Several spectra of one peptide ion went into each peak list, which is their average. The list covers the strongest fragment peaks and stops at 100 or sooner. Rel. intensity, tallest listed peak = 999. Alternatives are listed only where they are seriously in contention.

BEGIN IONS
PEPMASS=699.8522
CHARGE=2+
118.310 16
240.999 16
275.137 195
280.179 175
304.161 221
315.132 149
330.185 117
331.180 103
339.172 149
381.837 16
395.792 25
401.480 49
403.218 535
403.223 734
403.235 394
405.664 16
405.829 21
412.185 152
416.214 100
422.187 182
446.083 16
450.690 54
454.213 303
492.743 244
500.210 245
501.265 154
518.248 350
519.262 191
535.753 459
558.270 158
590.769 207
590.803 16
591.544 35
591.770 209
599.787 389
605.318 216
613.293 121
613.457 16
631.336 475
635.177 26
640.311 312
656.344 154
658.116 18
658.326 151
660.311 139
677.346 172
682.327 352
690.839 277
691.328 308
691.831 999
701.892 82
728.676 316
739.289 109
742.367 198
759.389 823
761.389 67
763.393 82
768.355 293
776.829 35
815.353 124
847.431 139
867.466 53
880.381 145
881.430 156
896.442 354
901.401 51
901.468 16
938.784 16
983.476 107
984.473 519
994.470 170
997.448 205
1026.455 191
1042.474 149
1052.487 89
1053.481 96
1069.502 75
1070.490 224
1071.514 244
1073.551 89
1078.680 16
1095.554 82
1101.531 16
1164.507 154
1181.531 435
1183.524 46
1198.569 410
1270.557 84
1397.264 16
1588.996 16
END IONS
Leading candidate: SLQSSHQIDVER - confident
Modified residues: none; Formula: C57H95N19O22; Calculated mass: 1397.6899 Da; Bonds covered: 10 of 11; Residues whose order the peaks leave open: E11-R12
Fragment ions: y2 = 304.161, y3 = 403.235, b4 = 416.214, y4 = 518.248, y9^2 = 535.753, y10-H2O^2 = 590.803, y10^2 = 599.787, y5 = 631.336, b6 = 640.311, y11^2 = 656.344, parent-H2O^2 = 690.839, parent-NH3^2 = 691.328, y6-NH3 = 742.367, y6 = 759.389, b7 = 768.355, b8 = 881.430, y7 = 896.442, y8 = 983.476, y9-H2O = 1052.487, y9-NH3 = 1053.481, y9 = 1070.490, b10 = 1095.554, y10-NH3 = 1181.531, y10 = 1198.569

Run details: Biological source: Zea mays. Fragmentation technique: CID.